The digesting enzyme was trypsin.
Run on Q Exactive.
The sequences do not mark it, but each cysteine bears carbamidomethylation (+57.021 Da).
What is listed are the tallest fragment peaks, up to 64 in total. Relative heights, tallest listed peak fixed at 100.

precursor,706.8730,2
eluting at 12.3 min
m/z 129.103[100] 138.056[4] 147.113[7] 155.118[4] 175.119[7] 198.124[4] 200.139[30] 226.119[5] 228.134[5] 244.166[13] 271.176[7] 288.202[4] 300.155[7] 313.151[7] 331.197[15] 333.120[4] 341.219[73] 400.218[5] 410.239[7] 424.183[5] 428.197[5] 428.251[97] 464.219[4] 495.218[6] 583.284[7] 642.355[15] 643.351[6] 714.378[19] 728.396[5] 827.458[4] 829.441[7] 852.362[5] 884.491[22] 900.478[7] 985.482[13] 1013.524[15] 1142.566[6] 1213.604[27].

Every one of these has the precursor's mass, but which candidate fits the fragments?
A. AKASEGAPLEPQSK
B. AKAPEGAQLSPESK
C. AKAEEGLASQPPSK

C, peptide AKAEEGLASQPPSK. For the b and y ions, the match counts are 5 for A, 5 for B and 11 for C.

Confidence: 0.99
Peak assignments:
129.103 → y1-H2O
147.113 → y1
198.124 → int QP-CO
200.139 → b2
226.119 → int QP
271.176 → b3
300.155 → int EGL
313.151 → int SQP
331.197 → y3
400.218 → b4
410.239 → y4-H2O
428.251 → y4
714.378 → y7
827.458 → y8
1013.524 → y10
1142.566 → y11
1213.604 → y12